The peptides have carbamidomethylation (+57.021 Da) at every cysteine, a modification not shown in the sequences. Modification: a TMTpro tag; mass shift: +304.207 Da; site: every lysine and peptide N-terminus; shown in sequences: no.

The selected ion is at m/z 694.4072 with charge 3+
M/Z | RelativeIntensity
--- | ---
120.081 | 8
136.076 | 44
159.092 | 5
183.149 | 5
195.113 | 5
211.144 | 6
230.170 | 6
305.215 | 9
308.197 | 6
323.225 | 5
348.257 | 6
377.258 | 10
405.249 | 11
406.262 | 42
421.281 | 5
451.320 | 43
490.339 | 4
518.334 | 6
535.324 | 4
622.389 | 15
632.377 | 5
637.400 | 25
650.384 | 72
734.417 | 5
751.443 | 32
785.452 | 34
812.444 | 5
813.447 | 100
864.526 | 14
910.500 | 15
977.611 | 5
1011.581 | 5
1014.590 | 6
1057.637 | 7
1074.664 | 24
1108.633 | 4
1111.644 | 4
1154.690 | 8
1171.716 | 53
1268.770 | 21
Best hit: TPFYPPPLLNWK
Posterior probability: 99%
Chemical formula: C91[13C]14H155N17[15N]4O22; Theoretical neutral mass: 2080.2007 Da; Precursor mass error: -0.4 ppm; Share of listed intensity explained: 92%; Bond coverage: 10 of 11; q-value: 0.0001; Protein: Na(+)/citrate cotransporter (Slc13a5, Q8CJ44)
Ions assigned: 120.081 immonium F, 136.076 immonium Y, 159.092 immonium W, 183.149 internal PL-CO, 195.113 internal PP, 211.144 internal PL, 305.215 tag ion, 308.197 internal PPL, 405.249 internal PPPL, 406.262 b_1+, 421.281 internal PPLL, 451.320 y_1+, 518.334 internal PPPLL, 535.324 internal PPLLN, 622.389 a_3+, 632.377 b_3-H2O+, 637.400 y_2+, 650.384 b_3+, 734.417 y_3-NH3+, 751.443 y_3+, 785.452 a_4+, 813.447 b_4+, 864.526 y_4+, 910.500 b_5+, 977.611 y_5+, 1057.637 y_6-NH3+, 1074.664 y_6+, 1154.690 y_7-NH3+, 1171.716 y_7+, 1268.770 y_8+

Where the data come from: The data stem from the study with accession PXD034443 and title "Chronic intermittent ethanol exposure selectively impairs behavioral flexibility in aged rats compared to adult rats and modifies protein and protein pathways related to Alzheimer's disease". Sample from Rattus norvegicus. Sample conditions: material: hippocampus; time: aged (70 weeks old at start); tmt mix: ethanol gavage and water gavage rats; fraction: 3. Proteins were proteolysed with trypsin. Spectra were acquired on Q Exactive HF.